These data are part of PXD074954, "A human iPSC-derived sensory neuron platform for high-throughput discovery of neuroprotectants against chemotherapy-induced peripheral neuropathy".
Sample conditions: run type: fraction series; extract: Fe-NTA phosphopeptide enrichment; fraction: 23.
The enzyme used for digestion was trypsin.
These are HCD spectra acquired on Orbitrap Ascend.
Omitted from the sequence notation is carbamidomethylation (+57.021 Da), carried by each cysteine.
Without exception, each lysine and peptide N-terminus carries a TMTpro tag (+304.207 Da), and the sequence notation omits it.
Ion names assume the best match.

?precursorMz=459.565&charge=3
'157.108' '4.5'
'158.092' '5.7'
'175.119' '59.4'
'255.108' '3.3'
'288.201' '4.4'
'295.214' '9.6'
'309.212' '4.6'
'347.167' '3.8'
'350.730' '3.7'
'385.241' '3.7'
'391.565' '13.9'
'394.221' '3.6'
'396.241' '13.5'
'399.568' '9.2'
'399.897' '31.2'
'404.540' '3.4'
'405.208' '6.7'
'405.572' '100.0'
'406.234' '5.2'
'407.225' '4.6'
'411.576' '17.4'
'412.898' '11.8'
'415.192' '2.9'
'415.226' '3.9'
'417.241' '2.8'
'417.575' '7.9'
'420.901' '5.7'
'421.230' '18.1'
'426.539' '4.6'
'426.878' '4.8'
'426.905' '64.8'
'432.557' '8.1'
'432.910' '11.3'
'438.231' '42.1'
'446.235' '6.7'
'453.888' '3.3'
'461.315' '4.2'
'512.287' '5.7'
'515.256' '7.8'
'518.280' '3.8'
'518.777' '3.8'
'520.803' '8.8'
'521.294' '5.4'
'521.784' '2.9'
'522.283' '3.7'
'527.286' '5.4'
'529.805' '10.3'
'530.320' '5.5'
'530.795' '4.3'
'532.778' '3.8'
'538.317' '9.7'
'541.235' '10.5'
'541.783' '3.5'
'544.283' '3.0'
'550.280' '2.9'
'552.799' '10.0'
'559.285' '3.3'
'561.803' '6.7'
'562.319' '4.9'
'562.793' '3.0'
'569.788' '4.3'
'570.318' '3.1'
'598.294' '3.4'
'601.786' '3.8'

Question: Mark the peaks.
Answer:
175.119 → y1 +R
347.167 → y3 +GD
446.235 → y4 +V
461.315 → b1 +R
309.212 → b2(2+) +R
601.786 → b7(2+)
157.108 → y1-18
158.092 → y1-17
515.256 → y5-98
417.241 → b4-98(2+)
552.799 → b7-98(2+)
426.905 → prec-98(3+)
438.231 → prec-64(3+)
453.888 → prec-17(3+)

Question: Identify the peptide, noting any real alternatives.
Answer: RRM(+15.99)S(+79.97)VGDR
Posterior probability: 0.99

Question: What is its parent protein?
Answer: Tensin-1 (TNS1, Q9HBL0), residues 1494 to 1501.

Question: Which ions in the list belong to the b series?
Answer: b1, b2 and b7.

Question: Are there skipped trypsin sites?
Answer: Number missed: 2, directly after R1 and R2.

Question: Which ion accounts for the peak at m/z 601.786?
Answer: The peak at m/z 601.786 is assigned to b7(2+), which represents the first 7 residues (RRMSVGD), charge 2+.